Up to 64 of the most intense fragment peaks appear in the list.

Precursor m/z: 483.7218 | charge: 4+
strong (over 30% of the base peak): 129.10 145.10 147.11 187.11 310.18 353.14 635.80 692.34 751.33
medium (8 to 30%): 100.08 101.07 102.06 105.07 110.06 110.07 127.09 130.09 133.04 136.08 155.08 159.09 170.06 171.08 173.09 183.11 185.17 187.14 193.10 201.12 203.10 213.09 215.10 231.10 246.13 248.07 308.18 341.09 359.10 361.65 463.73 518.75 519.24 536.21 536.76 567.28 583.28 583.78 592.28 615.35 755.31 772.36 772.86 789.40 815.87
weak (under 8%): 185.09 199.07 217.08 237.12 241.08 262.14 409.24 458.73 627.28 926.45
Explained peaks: 147.11 = y1; 310.18 = y2; 409.24 = y3; 789.40 = y6; 926.45 = y7; 463.73 = y7²⁺; 592.28 = y9²⁺; 635.80 = y10²⁺; 692.34 = y11²⁺; 772.36 = y12²⁺; 815.87 = y13²⁺; 173.09 = b2; 129.10 = y1-H2O; 130.09 = y1-NH3; 518.75 = y8-H2O²⁺; 519.24 = y8-NH3²⁺; 583.28 = y9-H2O²⁺; 627.28 = y10-NH3²⁺; 155.08 = b2-H2O; 145.10 = a2; 101.07 = imm(Q); 102.06 = imm(E); 110.07 = imm(H); 133.04 = imm(C(cam)); 136.08 = imm(Y); 772.86 = y12²⁺ 13C
Candidates:
#1 ATESC[+57.0215]LSEQHDQHVYK	firm
Modifications: carbamidomethylation on C5
Monoisotopic mass: 1930.8479 Da
Matched intensity: 45%
Cleavages seen: 11 of 15
Protein: Small RNA 2'-O-methyltransferase (HENMT1, Q5T8I9)

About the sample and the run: Sample: Homo sapiens. Sample details: material: colorectal tissue, microdissected cells (FFPE); clinical group: adenoma. Cleaved with trypsin. Fragmentation by HCD.